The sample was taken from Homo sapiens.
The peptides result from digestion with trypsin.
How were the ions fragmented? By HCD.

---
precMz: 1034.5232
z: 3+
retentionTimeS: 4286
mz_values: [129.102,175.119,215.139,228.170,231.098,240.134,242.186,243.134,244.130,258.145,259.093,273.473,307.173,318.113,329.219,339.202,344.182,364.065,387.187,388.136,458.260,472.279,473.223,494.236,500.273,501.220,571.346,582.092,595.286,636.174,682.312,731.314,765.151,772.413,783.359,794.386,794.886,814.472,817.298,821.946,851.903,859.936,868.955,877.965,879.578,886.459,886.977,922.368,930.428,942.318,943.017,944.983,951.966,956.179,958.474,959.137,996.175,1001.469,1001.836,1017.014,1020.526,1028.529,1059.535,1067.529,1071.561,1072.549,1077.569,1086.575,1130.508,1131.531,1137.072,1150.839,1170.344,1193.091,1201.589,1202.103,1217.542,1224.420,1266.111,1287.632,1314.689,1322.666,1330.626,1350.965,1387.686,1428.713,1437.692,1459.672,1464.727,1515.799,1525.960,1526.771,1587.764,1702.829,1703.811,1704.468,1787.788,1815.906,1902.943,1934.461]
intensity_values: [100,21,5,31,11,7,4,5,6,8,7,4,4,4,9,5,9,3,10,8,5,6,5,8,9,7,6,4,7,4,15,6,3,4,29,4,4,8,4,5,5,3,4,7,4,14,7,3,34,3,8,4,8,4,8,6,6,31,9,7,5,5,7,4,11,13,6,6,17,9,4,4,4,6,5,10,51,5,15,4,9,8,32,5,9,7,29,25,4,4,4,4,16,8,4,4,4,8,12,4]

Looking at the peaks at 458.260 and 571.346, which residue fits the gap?
The gap comes to 113.086. The residue that fits is leucine or isoleucine (L/I), residue mass 113.084.

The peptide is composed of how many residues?
Residue count: 27.

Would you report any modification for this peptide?
No, none to report.

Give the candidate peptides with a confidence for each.
1) VKTEIEEELKSLDKEISEAFTSTGFDR: 0.99

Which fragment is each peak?
1217.542 -> y11 | 930.428 -> y8 | 1330.626 -> y12 | 1001.469 -> y9 | 228.170 -> b2 | 1437.692 -> y25^2 | 783.359 -> y7 | 1459.672 -> y13 | 175.119 -> y1 | 1130.508 -> y10 | 1587.764 -> y14 | 682.312 -> y6 | 1266.111 -> y22^2 | 886.459 -> b15^2 | 1072.549 -> y19^2 | 1902.943 -> y17 | 1071.561 -> b9 | 231.098 -> internal TE | 1202.103 -> b21-NH3^2 | 329.219 -> b3 | 500.273 -> internal EELK | 344.182 -> internal TEI | 1815.906 -> y16 | 258.145 -> internal KE | 1322.666 -> y23^2 | 388.136 -> internal EEE | 958.474 -> b8 | 943.017 -> b16^2 | 494.236 -> y4 | 951.966 -> y17^2 | 595.286 -> y5 | 240.134 -> internal KE-H2O | 501.220 -> internal EIEE | 1428.713 -> y25-H2O^2 | 877.965 -> b15-NH3^2 | 259.093 -> internal EE | 1193.091 -> y21-NH3^2 | 571.346 -> b5 | 472.279 -> internal KTEI | 1086.575 -> b19^2 | 244.130 -> internal DK | 1077.569 -> b19-H2O^2 | 215.139 -> internal EI-CO | 851.903 -> y15^2 | 458.260 -> b4 | 1201.589 -> y21^2 | 821.946 -> b14^2 | 243.134 -> internal EI | 1028.529 -> p-H2O^3 | 473.223 -> internal TEIE | 794.886 -> y14^2 13C | 1137.072 -> y20^2 | 242.186 -> internal LK | 794.386 -> y14^2

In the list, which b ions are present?
b2, b3, b4, b5, b8, b9, b14, b15, b16 and b19.

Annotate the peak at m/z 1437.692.
The peak at m/z 1437.692 is the ion y25^2, which here means the last 25 residues (TEIEEELKSLDKEISEAFTSTGFDR), charge 2+.

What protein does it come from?
Bcl-2-like protein 13 (BCL2L13, Q9BXK5), residues 59 to 85.